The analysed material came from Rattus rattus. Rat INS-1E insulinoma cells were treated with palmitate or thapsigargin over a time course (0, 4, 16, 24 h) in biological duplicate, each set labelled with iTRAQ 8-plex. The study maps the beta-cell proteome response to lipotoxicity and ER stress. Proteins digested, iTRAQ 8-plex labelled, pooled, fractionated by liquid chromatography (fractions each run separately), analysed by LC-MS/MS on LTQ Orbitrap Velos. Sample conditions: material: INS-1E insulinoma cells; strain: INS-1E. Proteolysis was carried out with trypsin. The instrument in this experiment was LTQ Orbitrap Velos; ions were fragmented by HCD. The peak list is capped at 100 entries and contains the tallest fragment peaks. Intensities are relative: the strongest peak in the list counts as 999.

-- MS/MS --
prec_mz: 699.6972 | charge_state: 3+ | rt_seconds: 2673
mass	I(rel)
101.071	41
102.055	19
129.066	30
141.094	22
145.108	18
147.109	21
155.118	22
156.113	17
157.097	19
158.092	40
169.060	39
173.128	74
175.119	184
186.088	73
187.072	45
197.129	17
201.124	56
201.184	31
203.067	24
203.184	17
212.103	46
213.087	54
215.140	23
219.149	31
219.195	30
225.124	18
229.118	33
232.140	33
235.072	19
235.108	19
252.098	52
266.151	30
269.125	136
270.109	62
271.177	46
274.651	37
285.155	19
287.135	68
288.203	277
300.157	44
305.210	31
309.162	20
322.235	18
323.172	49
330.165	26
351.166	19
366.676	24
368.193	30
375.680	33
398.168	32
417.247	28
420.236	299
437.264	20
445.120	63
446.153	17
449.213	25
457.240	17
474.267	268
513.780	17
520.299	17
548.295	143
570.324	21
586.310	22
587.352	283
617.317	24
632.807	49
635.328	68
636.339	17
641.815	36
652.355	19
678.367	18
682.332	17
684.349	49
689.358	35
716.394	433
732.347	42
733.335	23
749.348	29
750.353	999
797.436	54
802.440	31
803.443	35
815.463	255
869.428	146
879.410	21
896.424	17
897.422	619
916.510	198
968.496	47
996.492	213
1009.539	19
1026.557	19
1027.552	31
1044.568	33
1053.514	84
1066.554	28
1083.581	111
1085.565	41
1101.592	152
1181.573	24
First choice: [iTRAQ8plex]-DQSDFVGQTVELGELR (high, 99%)
PTMs: an iTRAQ 8-plex tag on the N-terminus; Elemental formula: C83[13C]7H145N24[15N]O32; Calculated mass: 2096.0693 Da; Matched intensity: 79%; Cleavages seen: 15 of 15; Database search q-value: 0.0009; Measured neutral mass: 2096.070 Da
Ions assigned:
  175.119 y1
  288.203 y2
  417.247 y3
  474.267 y4
  587.352 y5
  716.394 y6
  815.463 y7
  916.510 y8
  1044.568 y9
  1101.592 y10
  420.236 b1
  548.295 b2
  635.328 b3
  750.353 b4
  897.422 b5
  996.492 b6
  1053.514 b7
  1181.573 b8
  158.092 y1-NH3
  271.177 y2-NH3
  457.240 y4-NH3
  570.324 y5-NH3
  1026.557 y9-H2O
  513.780 y9-H2O++
  1083.581 y10-H2O
  617.317 b3-H2O
  732.347 b4-H2O
  733.335 b4-NH3
  879.410 b5-H2O
  520.299 a2
  869.428 a5
  968.496 a6
  157.097 internal VG
  169.060 internal GE-H2O
  173.128 internal TV-CO
  186.088 internal GQ
  187.072 internal GE
  201.124 internal TV
  203.067 internal SD
  229.118 internal VE
  269.125 internal GQT-H2O
  285.155 internal VGQ
  287.135 internal GQT
  300.157 internal ELG
  330.165 internal TVE
  101.071 imm Q
  102.055 imm E
  305.210 cleaved tag
  636.339 b3 iso1